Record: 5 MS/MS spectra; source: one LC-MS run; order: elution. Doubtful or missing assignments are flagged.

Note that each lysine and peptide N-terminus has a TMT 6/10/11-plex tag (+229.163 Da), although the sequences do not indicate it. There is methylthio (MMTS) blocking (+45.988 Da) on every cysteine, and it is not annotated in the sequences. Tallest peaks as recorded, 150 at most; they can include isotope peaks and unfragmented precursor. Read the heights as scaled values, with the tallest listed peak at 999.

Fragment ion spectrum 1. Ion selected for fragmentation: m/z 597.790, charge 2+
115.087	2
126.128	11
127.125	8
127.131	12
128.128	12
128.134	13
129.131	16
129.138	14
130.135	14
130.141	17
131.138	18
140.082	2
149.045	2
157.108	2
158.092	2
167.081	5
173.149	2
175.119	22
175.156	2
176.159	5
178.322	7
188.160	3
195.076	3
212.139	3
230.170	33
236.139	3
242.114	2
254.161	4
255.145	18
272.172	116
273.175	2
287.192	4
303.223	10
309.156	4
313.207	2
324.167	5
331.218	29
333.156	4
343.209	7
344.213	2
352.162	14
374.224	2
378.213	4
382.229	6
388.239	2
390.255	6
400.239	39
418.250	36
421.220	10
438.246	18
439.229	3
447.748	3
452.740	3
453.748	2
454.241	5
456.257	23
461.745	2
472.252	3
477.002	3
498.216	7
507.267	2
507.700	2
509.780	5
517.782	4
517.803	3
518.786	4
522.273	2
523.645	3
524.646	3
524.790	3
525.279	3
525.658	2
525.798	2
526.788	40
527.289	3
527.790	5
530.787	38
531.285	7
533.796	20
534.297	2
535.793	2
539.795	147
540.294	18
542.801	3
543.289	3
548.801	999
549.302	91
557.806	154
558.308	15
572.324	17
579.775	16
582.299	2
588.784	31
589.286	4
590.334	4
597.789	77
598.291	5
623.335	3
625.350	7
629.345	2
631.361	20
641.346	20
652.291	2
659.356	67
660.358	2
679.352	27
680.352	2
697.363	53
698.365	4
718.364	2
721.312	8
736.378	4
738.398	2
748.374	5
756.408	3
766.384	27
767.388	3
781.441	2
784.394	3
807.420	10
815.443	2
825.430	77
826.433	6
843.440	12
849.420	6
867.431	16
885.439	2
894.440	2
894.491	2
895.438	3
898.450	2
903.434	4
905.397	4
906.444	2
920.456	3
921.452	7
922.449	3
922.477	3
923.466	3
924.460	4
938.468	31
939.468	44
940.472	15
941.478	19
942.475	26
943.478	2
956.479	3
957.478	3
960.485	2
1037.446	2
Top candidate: TSPGSPS[Phospho]PR, 85%; alternatively TSPGS[Phospho]PSPR, 15%
Positional isomers that this scan does not fully resolve.
Calculated mass: 1193.5645 Da
Backbone bonds with an ion: 7 of 8
Observed mass: 1193.565 Da
Fragment assignments under the best match: {"548.801": "prec-H3PO4^2", "272.172": "y2", "549.302": "prec-H3PO4^2+i", "825.430": "b7-H3PO4", "597.789": "prec^2", "659.356": "b5", "400.239": "b2-H2O", "418.250": "b2", "230.170": "cleaved tag", "588.784": "prec-H2O^2", "331.218": "b1", "766.384": "y8-H3PO4", "679.352": "y7-H3PO4", "175.119": "y1", "631.361": "a5", "641.346": "b5-H2O", "255.145": "y2-NH3", "131.138": "reporter ion", "438.246": "y4-H3PO4", "130.141": "reporter ion", "572.324": "b4", "129.131": "reporter ion", "130.135": "reporter ion", "129.138": "reporter ion", "128.134": "reporter ion", "127.131": "reporter ion", "128.128": "reporter ion", "126.128": "reporter ion", "303.223": "a1", "127.125": "reporter ion", "390.255": "a2", "826.433": "b7-H3PO4+i", "598.291": "prec^2+i", "589.286": "prec-H2O^2+i", "905.397": "b7-H2O", "254.161": "y2-H2O", "756.408": "b6", "922.477": "b8-H3PO4", "525.279": "y5-H3PO4", "767.388": "y8-H3PO4+i", "582.299": "y6-H3PO4", "660.358": "b5+i", "158.092": "y1-NH3", "273.175": "y2+i", "738.398": "b6-H2O", "680.352": "y7-H3PO4+i", "242.114": "internal SPG", "157.108": "y1-H2O"}

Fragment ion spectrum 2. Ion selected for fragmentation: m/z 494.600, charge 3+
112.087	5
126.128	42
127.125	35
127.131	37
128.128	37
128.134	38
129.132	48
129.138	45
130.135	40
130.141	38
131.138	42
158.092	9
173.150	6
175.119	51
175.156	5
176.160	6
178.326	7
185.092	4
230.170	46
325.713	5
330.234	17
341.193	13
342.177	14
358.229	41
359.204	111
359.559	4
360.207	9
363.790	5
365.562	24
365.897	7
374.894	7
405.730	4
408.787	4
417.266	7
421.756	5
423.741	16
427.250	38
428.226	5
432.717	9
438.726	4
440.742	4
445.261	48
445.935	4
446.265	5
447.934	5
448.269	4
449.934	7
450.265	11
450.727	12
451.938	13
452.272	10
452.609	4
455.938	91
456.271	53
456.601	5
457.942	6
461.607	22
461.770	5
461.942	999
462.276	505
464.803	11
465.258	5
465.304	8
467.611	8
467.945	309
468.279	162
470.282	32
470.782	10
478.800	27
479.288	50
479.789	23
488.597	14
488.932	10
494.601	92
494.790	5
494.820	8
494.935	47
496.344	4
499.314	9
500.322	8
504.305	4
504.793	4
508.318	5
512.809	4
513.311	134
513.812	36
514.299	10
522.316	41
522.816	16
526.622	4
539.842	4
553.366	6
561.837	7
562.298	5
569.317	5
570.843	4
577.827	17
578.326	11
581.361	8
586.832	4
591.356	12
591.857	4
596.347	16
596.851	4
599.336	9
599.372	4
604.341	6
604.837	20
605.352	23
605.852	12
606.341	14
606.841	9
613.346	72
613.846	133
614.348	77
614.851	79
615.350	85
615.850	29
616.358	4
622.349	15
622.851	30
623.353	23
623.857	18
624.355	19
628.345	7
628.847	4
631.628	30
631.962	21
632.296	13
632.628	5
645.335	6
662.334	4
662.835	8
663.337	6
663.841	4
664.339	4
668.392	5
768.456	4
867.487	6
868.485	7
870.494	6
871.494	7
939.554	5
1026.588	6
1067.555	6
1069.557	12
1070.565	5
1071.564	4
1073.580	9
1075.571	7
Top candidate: QSPGKS[Phospho]PSR, 98%
Calculated mass: 1480.7805 Da
Backbone bonds with an ion: 6 of 8
Observed mass: 1480.778 Da
Fragment assignments: {"461.942": "prec-H3PO4^3", "462.276": "prec-H3PO4^3+i", "513.311": "b6-H3PO4^2", "359.204": "y3", "494.601": "prec^3", "175.119": "y1", "129.132": "reporter ion", "445.261": "b2", "494.935": "prec^3+i", "230.170": "cleaved tag", "129.138": "reporter ion", "126.128": "reporter ion", "131.138": "reporter ion", "358.229": "b1", "130.135": "reporter ion", "427.250": "b2-H2O", "128.134": "reporter ion", "130.141": "reporter ion", "127.131": "reporter ion", "128.128": "reporter ion", "513.812": "b6-H3PO4^2+i", "127.125": "reporter ion", "470.282": "b5-NH3^2", "478.800": "b5^2", "605.352": "b8-H3PO4^2", "330.234": "a1", "342.177": "y3-NH3", "488.597": "prec-H2O^3", "341.193": "y3-H2O", "605.852": "b8-H3PO4^2+i", "488.932": "prec-H2O^3+i", "470.782": "b5-NH3^2+i", "599.336": "b4", "360.207": "y3+i", "158.092": "y1-NH3", "417.266": "a2", "561.837": "b7-H3PO4^2", "1026.588": "y8-H3PO4", "645.335": "b8-H2O^2", "112.087": "immonium R-NH3", "446.265": "b2+i", "562.298": "b6^2", "421.756": "y6-H3PO4^2", "599.372": "internal SPGK", "185.092": "internal SP"}

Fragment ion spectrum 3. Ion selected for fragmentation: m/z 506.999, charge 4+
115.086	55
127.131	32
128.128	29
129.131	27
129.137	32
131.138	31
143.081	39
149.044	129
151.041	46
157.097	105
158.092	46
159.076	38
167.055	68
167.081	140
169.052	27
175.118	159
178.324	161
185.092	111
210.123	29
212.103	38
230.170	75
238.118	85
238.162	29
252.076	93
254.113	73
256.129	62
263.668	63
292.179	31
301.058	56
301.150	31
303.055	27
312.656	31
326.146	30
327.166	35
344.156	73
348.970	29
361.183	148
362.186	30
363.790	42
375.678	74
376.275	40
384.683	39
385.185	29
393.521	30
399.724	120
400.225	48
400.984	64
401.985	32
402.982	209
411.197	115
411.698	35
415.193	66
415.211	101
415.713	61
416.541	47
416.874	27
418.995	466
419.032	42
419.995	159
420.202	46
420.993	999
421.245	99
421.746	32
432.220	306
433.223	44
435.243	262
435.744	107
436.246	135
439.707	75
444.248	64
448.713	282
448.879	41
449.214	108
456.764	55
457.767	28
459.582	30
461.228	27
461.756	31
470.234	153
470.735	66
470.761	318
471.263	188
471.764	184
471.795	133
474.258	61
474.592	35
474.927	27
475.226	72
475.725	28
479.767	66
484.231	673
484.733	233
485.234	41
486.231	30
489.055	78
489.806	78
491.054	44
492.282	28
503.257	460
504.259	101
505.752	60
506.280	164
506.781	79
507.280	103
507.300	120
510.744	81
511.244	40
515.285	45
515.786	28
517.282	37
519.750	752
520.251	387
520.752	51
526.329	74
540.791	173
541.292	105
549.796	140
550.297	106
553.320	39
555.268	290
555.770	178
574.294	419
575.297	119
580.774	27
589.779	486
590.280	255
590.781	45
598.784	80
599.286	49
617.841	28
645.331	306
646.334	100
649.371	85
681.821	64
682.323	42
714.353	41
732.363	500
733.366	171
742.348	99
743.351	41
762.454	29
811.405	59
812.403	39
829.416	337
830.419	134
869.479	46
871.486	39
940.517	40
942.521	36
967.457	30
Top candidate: RAS[Phospho]GSAGAAASPSAAAAGER, 98%
Calculated mass: 2023.9639 Da
Backbone bonds with an ion: 15 of 19
Observed mass: 2023.967 Da
Fragment assignments: {"519.750": "b9^2", "484.231": "b8^2", "732.363": "y8", "589.779": "b11-H2O^2", "503.257": "y5", "574.294": "y6", "520.251": "b9^2+i", "829.416": "y9", "470.761": "b9-H3PO4^2", "645.331": "y7", "432.220": "y4", "555.268": "b10^2", "448.713": "b7^2", "435.243": "b8-H3PO4^2", "590.280": "b11-H2O^2+i", "484.733": "b8^2+i", "471.263": "b9-H3PO4^2+i", "471.764": "b9-H3PO4^2+2i", "555.770": "b10^2+i", "733.366": "y8+i", "175.118": "y1", "361.183": "y3", "167.081": "internal SP-H2O", "549.796": "b11-H3PO4^2", "830.419": "y9+i", "399.724": "b7-H3PO4^2", "575.297": "y6+i", "411.197": "b6-H2O^2", "185.092": "internal SP", "449.214": "b7^2+i", "435.744": "b8-H3PO4^2+i", "550.297": "b11-H3PO4^2+i", "157.097": "internal SP-CO", "504.259": "y5+i", "415.211": "y9^2", "646.334": "y7+i", "238.118": "internal ASP-H2O", "510.744": "b9-H2O^2", "598.784": "b11^2", "230.170": "cleaved tag", "439.707": "b7-H2O^2", "375.678": "b5-H2O^2", "526.329": "b3-H3PO4", "344.156": "y3-NH3", "475.226": "b8-H2O^2", "415.193": "y4-NH3", "681.821": "b13-H2O^2", "263.668": "b3-H3PO4^2", "256.129": "internal ASP", "415.713": "y9^2+i", "811.405": "y9-H2O", "115.086": "internal AA-CO", "520.752": "b9^2+2i", "599.286": "b11^2+i", "400.225": "b7-H3PO4^2+i", "158.092": "y1-NH3", "420.202": "b6^2", "869.479": "b8-H3PO4", "590.781": "b11-H2O^2+2i", "433.223": "y4+i", "682.323": "b13-H2O^2+i", "485.234": "b8^2+2i", "714.353": "y8-H2O", "940.517": "b9-H3PO4", "511.244": "b9-H2O^2+i", "384.683": "b5^2", "143.081": "internal AA", "812.403": "y9-H2O+i", "159.076": "internal SA", "411.698": "b6-H2O^2+i", "327.166": "internal AASP", "129.137": "reporter ion", "127.131": "reporter ion", "301.150": "internal AAAS", "292.179": "b4-H3PO4^2", "131.138": "reporter ion", "312.656": "b3^2", "967.457": "b8", "486.231": "y5-NH3", "362.186": "y3+i", "128.128": "reporter ion", "385.185": "b5^2+i", "475.725": "b8-H2O^2+i", "129.131": "reporter ion"}

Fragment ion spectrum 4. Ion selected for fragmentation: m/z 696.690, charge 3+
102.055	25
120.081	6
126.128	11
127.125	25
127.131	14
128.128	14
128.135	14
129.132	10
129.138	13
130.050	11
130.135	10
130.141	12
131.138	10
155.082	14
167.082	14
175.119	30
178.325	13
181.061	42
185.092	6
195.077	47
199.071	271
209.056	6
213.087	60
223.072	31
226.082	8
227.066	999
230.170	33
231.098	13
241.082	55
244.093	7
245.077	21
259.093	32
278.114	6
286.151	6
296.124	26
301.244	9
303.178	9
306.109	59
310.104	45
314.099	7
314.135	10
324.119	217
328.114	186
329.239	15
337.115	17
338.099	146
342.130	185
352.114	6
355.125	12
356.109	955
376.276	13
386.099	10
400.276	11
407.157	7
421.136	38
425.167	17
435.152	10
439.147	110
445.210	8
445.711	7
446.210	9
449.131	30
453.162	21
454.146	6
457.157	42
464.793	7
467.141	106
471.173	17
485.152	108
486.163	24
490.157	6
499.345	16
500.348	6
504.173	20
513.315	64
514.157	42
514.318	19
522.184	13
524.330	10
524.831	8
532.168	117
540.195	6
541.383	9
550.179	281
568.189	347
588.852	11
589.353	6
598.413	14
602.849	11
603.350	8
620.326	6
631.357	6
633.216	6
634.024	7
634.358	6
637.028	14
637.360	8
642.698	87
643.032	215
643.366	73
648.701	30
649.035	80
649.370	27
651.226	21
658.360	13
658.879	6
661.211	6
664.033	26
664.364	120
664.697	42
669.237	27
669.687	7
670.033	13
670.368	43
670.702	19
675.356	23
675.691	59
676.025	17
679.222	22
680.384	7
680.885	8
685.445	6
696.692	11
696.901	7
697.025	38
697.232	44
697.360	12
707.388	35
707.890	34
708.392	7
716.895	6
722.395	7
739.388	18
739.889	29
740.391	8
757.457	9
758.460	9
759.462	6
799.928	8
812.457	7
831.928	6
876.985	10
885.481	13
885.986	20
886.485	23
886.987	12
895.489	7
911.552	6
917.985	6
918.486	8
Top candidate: VAVVSSRFEGM[Oxidation]S[Phospho]PLQR, 85%; alternatively something unlisted, 15%
Calculated mass: 2087.0438 Da
Backbone bonds with an ion: 11 of 15
Observed mass: 2087.048 Da
Fragment assignments: {"513.315": "y4", "230.170": "cleaved tag", "175.119": "y1", "739.889": "b12-H3PO4^2+i", "664.033": "prec-H3PO4^3", "102.055": "immonium E", "127.125": "reporter ion", "675.356": "prec-CH4SO^3", "514.318": "y4+i", "739.388": "b12-H3PO4^2", "499.345": "b3", "329.239": "b1", "128.128": "reporter ion", "127.131": "reporter ion", "598.413": "b4", "128.135": "reporter ion", "129.138": "reporter ion", "130.141": "reporter ion", "696.692": "prec^3", "602.849": "b9^2", "126.128": "reporter ion", "400.276": "b2", "130.135": "reporter ion", "131.138": "reporter ion", "129.132": "reporter ion", "301.244": "a1", "303.178": "y2", "740.391": "b12-H3PO4^2+2i", "603.350": "b9^2+i", "464.793": "b7^2", "911.552": "b7-NH3", "120.081": "immonium F", "631.357": "b10^2", "685.445": "b5", "500.348": "b3+i", "286.151": "y2-NH3"}

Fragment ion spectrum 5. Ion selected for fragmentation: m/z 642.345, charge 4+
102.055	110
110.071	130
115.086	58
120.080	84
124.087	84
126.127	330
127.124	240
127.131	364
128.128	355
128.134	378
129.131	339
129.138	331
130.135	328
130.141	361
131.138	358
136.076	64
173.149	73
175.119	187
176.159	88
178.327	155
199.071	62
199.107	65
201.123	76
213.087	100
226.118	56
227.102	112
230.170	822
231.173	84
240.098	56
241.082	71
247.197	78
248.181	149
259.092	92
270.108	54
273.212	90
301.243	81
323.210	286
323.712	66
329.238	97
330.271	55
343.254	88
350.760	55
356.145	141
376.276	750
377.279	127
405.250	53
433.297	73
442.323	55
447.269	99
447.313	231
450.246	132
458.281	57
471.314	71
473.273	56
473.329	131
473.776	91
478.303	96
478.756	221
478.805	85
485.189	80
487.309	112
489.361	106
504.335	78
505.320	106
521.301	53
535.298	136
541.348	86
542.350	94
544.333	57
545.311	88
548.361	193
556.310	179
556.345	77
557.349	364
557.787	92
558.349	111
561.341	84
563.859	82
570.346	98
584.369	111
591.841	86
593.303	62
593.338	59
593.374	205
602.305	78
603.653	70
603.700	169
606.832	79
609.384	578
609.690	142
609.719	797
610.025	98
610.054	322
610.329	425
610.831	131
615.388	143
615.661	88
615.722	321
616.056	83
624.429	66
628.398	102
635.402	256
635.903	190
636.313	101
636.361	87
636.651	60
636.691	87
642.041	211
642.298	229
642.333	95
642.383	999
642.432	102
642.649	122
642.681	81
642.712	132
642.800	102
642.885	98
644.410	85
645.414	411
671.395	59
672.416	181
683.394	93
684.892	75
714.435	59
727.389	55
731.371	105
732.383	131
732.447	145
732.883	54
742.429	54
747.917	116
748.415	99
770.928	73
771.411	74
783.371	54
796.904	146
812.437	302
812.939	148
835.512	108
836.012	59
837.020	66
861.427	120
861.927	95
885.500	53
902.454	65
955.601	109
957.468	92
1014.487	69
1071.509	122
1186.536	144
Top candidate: KLEGS[Phospho]PSPEEELSPTAK, 70%; alternatively KLEGSPS[Phospho]PEEELSPTAK, 30%
Positional isomers that this scan does not fully resolve.
Observed mass: 2565.351 Da
Fragment assignments under the best match: {"230.170": "cleaved tag", "376.276": "y1", "610.329": "b7-H2O^2", "645.414": "y4", "128.134": "reporter ion", "127.131": "reporter ion", "130.141": "reporter ion", "131.138": "reporter ion", "128.128": "reporter ion", "129.131": "reporter ion", "129.138": "reporter ion", "126.127": "reporter ion", "130.135": "reporter ion", "812.437": "b11-H3PO4^2", "323.210": "y4^2", "127.124": "reporter ion", "447.313": "y2", "548.361": "y3", "812.939": "b11-H3PO4^2+i", "796.904": "b10^2", "732.447": "y5", "356.145": "internal PEE", "732.383": "b9^2", "610.831": "b7-H2O^2+i", "377.279": "y1+i", "861.427": "b11^2", "747.917": "b10-H3PO4^2", "102.055": "immonium E", "955.601": "b5-H3PO4", "748.415": "b10-H3PO4^2+i", "570.346": "b7-H3PO4^2", "478.303": "b5-H3PO4^2", "861.927": "b11^2+i", "683.394": "b9-H3PO4^2", "478.805": "b5-H3PO4^2+i", "231.173": "cleaved tag+i", "485.189": "internal PEEE", "323.712": "y4^2+i", "714.435": "y5-H2O", "350.760": "b2^2", "732.883": "b9^2+i"}

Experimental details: Organism of origin: Mus musculus. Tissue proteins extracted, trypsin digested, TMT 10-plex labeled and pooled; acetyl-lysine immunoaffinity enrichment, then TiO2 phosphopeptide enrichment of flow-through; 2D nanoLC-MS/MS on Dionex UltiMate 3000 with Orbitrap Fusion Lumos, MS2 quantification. Conditions of this sample: strain: C57BL/6J; material: quadriceps muscle; extract: TiO2 phosphopeptide enrichment (acetyl-lysine flow-through); sex: male; mixed groups: young, aged, aged + Corylin, pooled reference. Peptides were generated by digestion with trypsin. Spectra were acquired on Orbitrap Fusion Lumos.